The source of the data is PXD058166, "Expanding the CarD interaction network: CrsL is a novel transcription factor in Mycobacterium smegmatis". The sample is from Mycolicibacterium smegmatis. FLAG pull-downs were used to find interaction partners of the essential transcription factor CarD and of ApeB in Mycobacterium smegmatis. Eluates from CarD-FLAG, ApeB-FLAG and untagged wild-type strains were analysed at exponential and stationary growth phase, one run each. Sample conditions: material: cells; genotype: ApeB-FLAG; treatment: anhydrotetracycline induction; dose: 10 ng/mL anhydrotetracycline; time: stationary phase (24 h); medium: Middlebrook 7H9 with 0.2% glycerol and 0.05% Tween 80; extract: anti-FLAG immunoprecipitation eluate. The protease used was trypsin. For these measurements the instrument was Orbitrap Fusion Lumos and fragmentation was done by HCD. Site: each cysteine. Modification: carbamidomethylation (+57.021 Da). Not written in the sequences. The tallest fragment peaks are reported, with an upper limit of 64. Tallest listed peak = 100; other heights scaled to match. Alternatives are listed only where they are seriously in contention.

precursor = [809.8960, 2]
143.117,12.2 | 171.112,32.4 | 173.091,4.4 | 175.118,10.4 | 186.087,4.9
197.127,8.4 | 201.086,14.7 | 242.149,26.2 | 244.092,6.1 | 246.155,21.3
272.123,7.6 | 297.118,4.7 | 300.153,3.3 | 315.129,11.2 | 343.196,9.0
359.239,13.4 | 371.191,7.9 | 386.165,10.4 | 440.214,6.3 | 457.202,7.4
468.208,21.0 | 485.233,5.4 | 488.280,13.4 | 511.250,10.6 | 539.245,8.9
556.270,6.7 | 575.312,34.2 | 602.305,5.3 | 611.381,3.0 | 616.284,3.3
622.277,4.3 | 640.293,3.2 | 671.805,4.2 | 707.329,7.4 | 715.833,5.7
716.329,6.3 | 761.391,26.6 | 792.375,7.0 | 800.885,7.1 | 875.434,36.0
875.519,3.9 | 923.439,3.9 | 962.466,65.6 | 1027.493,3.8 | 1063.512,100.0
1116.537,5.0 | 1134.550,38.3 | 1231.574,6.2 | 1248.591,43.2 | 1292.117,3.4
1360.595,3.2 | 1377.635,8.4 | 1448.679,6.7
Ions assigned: 175.118 is y1 +R | 246.155 is y2 +A | 359.239 is y3 +I | 488.280 is y4 +E | 575.312 is y5 +S | 761.391 is y6 +W | 875.434 is y7 +N | 962.466 is y8 +S | 1063.512 is y9 +T | 1134.550 is y10 +A | 1248.591 is y11 +N | 1377.635 is y12 +E | 1448.679 is y13 +A | 171.112 is b2 +VA | 242.149 is b3 +A | 371.191 is b4 +E | 485.233 is b5 +N | 556.270 is b6 +A | 1116.537 is y10-H2O | 1231.574 is y11-NH3 | 616.284 is y11-NH3++ | 715.833 is y13-H2O++ | 716.329 is y13-NH3++ | 468.208 is b5-NH3 | 539.245 is b6-NH3 | 640.293 is b7-NH3 | 143.117 is a2 | 343.196 is a4 | 800.885 is p-H2O++ | 173.091 is AT internal | 186.087 is NA internal | 201.086 is AE internal | 244.092 is EN internal | 272.123 is AAE internal | 297.118 is AEN-H2O internal | 315.129 is AEN internal | 386.165 is AAEN internal
Rank 1: VAAENATSNWSEIAR - 99%
Modified residues: none; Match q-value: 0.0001; Observed mass: 1617.777 Da